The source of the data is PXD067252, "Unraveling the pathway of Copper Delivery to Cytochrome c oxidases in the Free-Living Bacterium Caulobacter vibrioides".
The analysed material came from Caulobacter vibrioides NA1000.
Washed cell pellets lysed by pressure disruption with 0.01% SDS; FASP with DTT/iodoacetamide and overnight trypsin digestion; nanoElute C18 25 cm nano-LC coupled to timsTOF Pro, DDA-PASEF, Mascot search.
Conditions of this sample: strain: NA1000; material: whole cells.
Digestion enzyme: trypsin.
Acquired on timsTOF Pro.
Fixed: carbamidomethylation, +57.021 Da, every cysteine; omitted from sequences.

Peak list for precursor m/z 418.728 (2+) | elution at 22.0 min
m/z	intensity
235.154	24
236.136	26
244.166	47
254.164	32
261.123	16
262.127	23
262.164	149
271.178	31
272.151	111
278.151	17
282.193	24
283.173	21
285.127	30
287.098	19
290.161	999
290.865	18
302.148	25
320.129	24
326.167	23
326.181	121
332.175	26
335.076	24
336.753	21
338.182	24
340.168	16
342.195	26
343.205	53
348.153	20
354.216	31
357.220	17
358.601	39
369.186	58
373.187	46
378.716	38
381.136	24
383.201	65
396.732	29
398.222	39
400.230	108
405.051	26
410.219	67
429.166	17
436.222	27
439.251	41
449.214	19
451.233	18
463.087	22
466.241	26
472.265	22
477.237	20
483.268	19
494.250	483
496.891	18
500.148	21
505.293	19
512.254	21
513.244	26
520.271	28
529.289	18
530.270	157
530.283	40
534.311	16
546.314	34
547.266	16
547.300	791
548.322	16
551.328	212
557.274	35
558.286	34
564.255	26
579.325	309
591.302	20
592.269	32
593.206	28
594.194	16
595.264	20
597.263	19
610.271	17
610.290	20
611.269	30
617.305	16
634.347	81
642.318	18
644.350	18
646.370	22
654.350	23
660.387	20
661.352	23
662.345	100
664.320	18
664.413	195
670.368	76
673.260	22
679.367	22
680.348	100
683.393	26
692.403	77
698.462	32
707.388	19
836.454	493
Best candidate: RPEHAAR, fairly confident, 90%
Modifications: none | Intensity explained: 15% | Bond coverage: 6 of 6 | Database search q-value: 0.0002 | From protein: Uncharacterized protein (CA606_18510, A0A290MW94) | Protein positions: 2-8 | Protein's organism: Caulobacter vibrioides | Measured neutral mass: 835.441 Da | Residues the ladder does not order: none
Ion assignments:
b2	254.164
b3	383.201
precursor-NH3^2	410.219
b4	520.271
b5	591.302
a6	634.347
b6	662.345
y6	680.348
precursor	836.454